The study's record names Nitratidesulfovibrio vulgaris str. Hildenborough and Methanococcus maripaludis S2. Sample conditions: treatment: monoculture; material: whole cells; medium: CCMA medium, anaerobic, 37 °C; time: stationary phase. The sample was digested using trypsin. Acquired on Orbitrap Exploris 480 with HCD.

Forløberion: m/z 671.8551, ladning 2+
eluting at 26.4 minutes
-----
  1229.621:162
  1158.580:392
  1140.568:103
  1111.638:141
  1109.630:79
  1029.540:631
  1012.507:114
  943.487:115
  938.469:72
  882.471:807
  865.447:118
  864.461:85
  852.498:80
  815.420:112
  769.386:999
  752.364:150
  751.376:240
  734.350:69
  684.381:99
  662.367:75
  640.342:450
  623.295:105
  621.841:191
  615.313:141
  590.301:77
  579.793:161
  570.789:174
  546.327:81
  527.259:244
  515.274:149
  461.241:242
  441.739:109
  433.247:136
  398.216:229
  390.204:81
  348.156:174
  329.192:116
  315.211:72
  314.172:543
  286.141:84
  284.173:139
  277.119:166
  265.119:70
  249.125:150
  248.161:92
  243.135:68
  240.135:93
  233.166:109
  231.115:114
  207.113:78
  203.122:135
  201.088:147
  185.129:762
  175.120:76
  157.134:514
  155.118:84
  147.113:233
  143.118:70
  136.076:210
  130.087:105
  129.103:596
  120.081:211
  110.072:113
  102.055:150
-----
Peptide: LAEFIELENHK, secure, 99%
Molecular formula: C61H95N15O19
Calculated monoisotopic mass: 1341.6929 Da
Error: +2.1 ppm
Explained intensity: 79%
Backbone bonds with an ion: 10 of 10
Protein: CTP synthase (pyrG, Q6LYU4)
Organism: Methanococcus maripaludis
Order not fixed by the main ion series: none
Assigned peaks: E immonium = 102.055 | H immonium = 110.072 | F immonium = 120.081 | y1-H2O+ = 129.103 | y1-NH3+ = 130.087 | y1+ = 147.113 | a2+ = 157.134 | b2+ = 185.129 | int(AE) = 201.088 | int(IE) = 243.135 | int(EF-CO) = 249.125 | int(EF) = 277.119 | y2+ = 284.173 | b3+ = 314.172 | int(AEF) = 348.156 | int(EFI) = 390.204 | y3+ = 398.216 | a4+ = 433.247 | y7++ = 441.739 | b4+ = 461.241 | y8++ = 515.274 | y4+ = 527.259 | y9-H2O++ = 570.789 | y9++ = 579.793 | y10++ = 615.313 | y5+ = 640.342 | y6-H2O+ = 751.376 | y6-NH3+ = 752.364 | y6+ = 769.386 | y7-H2O+ = 864.461 | y7-NH3+ = 865.447 | y7+ = 882.471 | y8-NH3+ = 1012.507 | y8+ = 1029.540 | y9-H2O+ = 1140.568 | y9+ = 1158.580 | y10+ = 1229.621